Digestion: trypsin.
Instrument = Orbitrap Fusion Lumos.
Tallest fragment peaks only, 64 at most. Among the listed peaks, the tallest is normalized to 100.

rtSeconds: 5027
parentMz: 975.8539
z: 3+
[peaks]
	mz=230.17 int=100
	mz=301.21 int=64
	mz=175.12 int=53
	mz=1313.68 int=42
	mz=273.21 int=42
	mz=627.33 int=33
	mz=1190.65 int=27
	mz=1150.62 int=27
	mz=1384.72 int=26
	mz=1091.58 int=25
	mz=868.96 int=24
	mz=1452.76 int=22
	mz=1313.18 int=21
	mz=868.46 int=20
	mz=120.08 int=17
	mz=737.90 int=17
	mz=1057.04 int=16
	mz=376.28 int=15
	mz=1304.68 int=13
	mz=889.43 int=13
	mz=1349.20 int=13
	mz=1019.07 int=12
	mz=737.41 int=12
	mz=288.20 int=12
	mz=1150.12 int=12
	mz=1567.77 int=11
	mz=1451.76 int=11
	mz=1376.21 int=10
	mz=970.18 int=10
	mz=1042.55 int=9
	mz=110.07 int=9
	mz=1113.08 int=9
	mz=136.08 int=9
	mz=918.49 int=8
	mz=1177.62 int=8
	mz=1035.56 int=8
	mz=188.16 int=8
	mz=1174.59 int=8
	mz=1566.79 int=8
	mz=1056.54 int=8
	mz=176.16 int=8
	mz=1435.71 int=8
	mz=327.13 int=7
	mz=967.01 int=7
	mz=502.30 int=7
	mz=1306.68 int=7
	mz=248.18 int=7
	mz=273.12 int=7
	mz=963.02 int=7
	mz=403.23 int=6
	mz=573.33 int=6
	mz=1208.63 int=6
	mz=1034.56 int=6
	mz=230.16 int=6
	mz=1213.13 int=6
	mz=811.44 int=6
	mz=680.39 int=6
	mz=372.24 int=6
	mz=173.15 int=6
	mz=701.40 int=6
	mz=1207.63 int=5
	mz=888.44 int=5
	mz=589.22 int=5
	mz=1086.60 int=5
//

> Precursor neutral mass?
By the relation M = (m/z − 1.00728) × 3, M is 2924.540 Da.

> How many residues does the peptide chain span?
22 amino acid residues.

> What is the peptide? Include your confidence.
(tmt)-APNDFN(deam)LK(tmt)DFNVGGYIQAVLDR
P(correct): 98%
Alternatives: n/a

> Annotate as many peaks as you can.
120.08 imm F | 136.08 imm Y | 175.12 y1 | 230.17 whole tag | 273.12 y2-NH3 | 273.21 a1 | 301.21 b1 | 327.13 PND internal | 403.23 y3 | 502.30 y4 | 573.33 y5 | 589.22 PNDFN(deam) internal | 627.33 b4 | 680.39 b8++ | 701.40 y6 | 737.90 b9++ | 811.44 b10++ | 868.46 b11++ | 868.96 b11++ M+1 | 889.43 b6 | 970.18 p-NH3+++ | 1019.07 y16++ | 1034.56 y9 | 1035.56 y9 M+1 | 1056.54 b15++ | 1057.04 b15++ M+1 | 1091.58 y10 | 1113.08 b16++ | 1150.12 y18++ | 1150.62 y18++ M+1 | 1190.65 y11 | 1207.63 y19++ | 1313.18 y21++ | 1313.68 y21++ M+1 | 1376.21 b21++ | 1451.76 y13 | 1566.79 y14